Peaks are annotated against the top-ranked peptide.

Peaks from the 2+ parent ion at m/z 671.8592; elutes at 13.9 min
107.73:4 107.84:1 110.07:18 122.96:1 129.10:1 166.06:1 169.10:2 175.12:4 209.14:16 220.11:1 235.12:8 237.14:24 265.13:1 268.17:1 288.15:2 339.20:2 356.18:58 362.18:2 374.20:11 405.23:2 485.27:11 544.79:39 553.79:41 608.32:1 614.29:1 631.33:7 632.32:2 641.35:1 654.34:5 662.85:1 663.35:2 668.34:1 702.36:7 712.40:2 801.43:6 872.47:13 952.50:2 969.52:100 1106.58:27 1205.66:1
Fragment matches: y9+ at 969.52 | b3-H2O+ at 356.18 | y10++ at 553.79 | y10-H2O++ at 544.79 | y10+ at 1106.58 | b2+ at 237.14 | immonium H at 110.07 | a2+ at 209.14 | y8+ at 872.47 | b3+ at 374.20 | y9++ at 485.27 | HP internal at 235.12 | y5+ at 631.33 | y6+ at 702.36 | y7+ at 801.43 | y1+ at 175.12 | PAVA internal at 339.20 | PA internal at 169.10 | y9-NH3+ at 952.50 | parent-NH3++ at 663.35 | b7+ at 712.40 | b8++ at 405.23 | parent-H2O++ at 662.85 | y5-NH3+ at 614.29 | y11+ at 1205.66 | PAV internal at 268.17
Call: HVHPAVAPVMER
Chance of being right: 99%
Theoretical neutral mass: 1341.6976 Da | Precursor error: +4.7 ppm | Share of listed intensity explained: 94% | Bonds covered: 9 of 11 | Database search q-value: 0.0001 | Order taken from the database: V9-E11

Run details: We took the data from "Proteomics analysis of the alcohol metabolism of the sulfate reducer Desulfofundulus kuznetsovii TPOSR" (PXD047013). Taxon: Desulfofundulus sp. TPOSR. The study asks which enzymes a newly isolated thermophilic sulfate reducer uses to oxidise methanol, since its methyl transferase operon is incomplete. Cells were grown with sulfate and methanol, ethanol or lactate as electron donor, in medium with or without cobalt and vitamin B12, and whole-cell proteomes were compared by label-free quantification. For digestion, trypsin was used. The spectra come from Orbitrap Exploris 480, and fragmentation was by HCD.